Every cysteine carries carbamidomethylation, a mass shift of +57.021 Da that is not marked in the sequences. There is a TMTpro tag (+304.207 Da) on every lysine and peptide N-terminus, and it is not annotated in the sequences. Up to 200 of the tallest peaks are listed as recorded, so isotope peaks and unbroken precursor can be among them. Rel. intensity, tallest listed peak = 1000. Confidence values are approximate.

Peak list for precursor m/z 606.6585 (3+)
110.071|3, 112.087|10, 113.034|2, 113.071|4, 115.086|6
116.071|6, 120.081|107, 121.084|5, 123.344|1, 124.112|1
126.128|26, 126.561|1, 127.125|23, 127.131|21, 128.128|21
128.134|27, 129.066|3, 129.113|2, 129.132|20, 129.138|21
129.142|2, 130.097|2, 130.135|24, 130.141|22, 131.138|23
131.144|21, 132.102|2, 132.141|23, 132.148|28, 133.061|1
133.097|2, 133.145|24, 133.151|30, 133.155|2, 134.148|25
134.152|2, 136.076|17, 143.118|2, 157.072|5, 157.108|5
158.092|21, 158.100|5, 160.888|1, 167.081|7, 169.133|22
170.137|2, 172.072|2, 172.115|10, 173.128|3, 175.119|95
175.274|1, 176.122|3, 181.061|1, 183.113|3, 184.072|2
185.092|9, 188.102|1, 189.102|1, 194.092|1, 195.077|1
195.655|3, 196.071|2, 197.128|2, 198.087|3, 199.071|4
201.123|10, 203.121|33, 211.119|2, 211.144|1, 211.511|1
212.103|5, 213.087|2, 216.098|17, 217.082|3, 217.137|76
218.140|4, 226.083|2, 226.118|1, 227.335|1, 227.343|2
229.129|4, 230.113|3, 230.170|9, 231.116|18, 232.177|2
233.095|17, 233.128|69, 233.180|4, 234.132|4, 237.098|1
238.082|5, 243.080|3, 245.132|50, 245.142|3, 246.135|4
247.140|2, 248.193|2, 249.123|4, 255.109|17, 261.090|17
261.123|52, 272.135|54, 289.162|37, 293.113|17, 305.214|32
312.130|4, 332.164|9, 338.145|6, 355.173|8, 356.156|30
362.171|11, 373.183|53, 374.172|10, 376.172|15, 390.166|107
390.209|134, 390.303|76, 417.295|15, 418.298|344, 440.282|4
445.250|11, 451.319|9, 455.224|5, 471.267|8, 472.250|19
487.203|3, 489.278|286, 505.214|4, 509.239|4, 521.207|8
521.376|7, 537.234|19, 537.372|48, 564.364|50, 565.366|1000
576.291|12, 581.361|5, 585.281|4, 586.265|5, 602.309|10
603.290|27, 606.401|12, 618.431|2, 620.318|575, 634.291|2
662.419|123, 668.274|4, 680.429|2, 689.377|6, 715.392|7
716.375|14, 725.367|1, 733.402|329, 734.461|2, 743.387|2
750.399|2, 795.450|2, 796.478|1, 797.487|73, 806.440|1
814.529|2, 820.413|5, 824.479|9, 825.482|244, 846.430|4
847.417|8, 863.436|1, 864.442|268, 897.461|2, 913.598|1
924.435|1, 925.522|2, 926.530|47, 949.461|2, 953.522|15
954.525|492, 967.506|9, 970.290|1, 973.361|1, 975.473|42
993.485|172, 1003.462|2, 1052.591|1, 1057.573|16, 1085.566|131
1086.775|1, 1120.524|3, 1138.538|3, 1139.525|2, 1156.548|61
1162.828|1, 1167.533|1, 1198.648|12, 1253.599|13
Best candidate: IFPYEMLMVTNR (prob. 0.99)
Modified residues: only the fixed ones; Molecular formula: C77[13C]7H133N17[15N]2O21S2; Monoisotopic mass: 1816.9540 Da; Share of listed intensity explained: 93%; Order taken from the database: none
Identified fragments: 175.119 y1, 289.162 y2, 390.209 y3, 489.278 y4, 245.142 y4++, 620.318 y5, 733.402 y6, 864.442 y7, 993.485 y8, 1156.548 y9, 1253.599 y10, 418.298 b1, 565.366 b2, 662.419 b3, 825.482 b4, 954.525 b5, 1085.566 b6, 1198.648 b7, 157.108 y1-H2O, 158.092 y1-NH3, 272.135 y2-NH3, 373.183 y3-NH3, 471.267 y4-H2O, 472.250 y4-NH3, 602.309 y5-H2O, 603.290 y5-NH3, 715.392 y6-H2O, 716.375 y6-NH3, 846.430 y7-H2O, 847.417 y7-NH3, 975.473 y8-H2O, 1138.538 y9-H2O, 1139.525 y9-NH3, 390.303 a1, 537.372 a2, 797.487 a4, 926.530 a5, 1057.573 a6, 173.128 int. VT-CO, 183.113 int. VT-H2O, 188.102 int. TN-CO, 198.087 int. TN-H2O, 201.123 int. VT, 203.121 int. MV-CO, 216.098 int. TN, 217.137 int. ML-CO, 231.116 int. MV, 233.095 int. EM-CO, 233.128 int. PY-CO, 243.080 int. EM-H2O, 245.132 int. ML, 261.090 int. EM, 261.123 int. PY, 293.113 int. YE, 332.164 int. MVT, 374.172 int. EML, 376.172 int. MLM, 390.166 int. PYE, 445.250 int. LMVT, 505.214 int. EMLM, 521.207 int. PYEM, 537.234 int. FPYE, 634.291 int. PYEML, 112.087 Imm-R-NH3, 120.081 Imm-F, 129.113 Imm-R, 136.076 Imm-Y, 305.214 intact tag, 126.128 reporter ion, 127.125 reporter ion, 127.131 reporter ion, 128.128 reporter ion, 128.134 reporter ion, 129.132 reporter ion, 129.138 reporter ion, 129.142 reporter ion, 130.135 reporter ion, 130.141 reporter ion, 131.138 reporter ion, 131.144 reporter ion, 132.141 reporter ion, 132.148 reporter ion, 133.145 reporter ion, 133.151 reporter ion, 133.155 reporter ion, 134.148 reporter ion, 134.152 reporter ion, 121.084 Imm-F isotope, 176.122 y1 isotope, 218.140 int. ML-CO isotope, 234.132 int. PY-CO isotope, 246.135 int. ML isotope

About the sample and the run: Organism: Rattus norvegicus. Sample details: material: hippocampus; time: young adult (8 weeks old at start); tmt mix: ethanol gavage and water gavage rats; fraction: 20. The digesting enzyme was trypsin. Measured on Q Exactive HF.